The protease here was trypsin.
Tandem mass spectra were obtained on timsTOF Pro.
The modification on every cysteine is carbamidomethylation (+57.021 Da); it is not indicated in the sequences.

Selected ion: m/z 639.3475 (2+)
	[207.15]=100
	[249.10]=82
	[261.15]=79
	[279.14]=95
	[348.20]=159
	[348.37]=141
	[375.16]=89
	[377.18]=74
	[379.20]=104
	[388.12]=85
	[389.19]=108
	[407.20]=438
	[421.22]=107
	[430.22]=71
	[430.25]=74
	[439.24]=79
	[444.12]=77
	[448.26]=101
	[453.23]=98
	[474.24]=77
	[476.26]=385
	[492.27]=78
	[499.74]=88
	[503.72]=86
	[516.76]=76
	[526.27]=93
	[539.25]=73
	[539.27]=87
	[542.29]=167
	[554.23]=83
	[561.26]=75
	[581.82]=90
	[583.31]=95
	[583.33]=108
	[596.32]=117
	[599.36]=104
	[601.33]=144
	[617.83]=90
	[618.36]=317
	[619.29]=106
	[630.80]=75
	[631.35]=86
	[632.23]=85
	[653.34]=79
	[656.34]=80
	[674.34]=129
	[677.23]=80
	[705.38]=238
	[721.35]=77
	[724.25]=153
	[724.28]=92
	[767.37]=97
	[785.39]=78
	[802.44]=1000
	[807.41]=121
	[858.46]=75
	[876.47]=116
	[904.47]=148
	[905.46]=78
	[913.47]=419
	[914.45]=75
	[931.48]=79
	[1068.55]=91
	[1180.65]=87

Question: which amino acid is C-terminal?
Lysine, i.e. K.

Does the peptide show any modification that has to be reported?
None.

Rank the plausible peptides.
PLHQPSPFLNK
Confidence: very strong
Runners-up: nothing close

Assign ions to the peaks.
ion	m/z
y2	261.15
b3	348.20
b7²⁺	379.20
a4	448.26
b4	476.26
y10-H2O²⁺	581.82
y5-NH3	601.33
y5	618.36
PSPFLN internal	656.34
y6	705.38
y7	802.44
a8	876.47
b8	904.47
y8-NH3	913.47
y10	1180.65

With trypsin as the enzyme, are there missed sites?
No.

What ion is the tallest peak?
The peak at m/z 802.44 is y7: the last 7 residues (PSPFLNK), charge 1+.